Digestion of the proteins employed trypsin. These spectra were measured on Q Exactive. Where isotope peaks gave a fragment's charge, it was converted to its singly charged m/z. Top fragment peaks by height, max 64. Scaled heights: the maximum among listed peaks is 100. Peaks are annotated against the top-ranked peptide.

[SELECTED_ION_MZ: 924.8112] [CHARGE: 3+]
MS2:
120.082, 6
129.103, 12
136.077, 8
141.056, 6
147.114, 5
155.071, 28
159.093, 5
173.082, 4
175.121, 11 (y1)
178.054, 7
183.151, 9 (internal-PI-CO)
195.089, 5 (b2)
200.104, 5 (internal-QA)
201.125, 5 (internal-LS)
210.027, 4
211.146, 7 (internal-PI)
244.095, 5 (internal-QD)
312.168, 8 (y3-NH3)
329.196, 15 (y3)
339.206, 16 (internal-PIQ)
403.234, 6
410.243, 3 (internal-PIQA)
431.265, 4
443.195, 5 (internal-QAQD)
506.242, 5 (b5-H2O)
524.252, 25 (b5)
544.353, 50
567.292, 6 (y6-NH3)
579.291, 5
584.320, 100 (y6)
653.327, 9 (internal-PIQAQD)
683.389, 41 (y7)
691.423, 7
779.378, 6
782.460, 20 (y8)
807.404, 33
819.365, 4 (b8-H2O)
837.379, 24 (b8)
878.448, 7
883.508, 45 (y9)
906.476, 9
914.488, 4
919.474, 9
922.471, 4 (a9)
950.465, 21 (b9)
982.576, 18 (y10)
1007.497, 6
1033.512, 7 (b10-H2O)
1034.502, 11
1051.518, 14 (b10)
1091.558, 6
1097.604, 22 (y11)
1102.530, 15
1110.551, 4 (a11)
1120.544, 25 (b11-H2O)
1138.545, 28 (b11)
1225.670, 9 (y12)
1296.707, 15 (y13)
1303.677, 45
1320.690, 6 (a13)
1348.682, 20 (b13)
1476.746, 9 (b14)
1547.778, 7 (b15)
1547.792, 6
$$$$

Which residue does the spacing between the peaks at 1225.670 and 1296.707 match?
Gap 71.037: alanine (A), residue mass 71.037.

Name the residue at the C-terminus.
Arginine, written R.

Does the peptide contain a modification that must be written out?
The answer is no.

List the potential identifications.
1. HGLSEPSEITSPIQAQDVTVVPSAPGR (prob. 99%)

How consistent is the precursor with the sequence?
A theoretical m/z of 924.8103 puts the error at +1.0 ppm.

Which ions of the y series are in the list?
y1, y3, y6, y7, y8, y9, y10, y11, y12 and y13.

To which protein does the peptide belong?
Myomesin-2 (MYOM2, P54296), residues 591 to 617.

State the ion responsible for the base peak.
The ion y6 gives the peak at m/z 584.320; it corresponds to the last 6 residues (PSAPGR), charge 1+.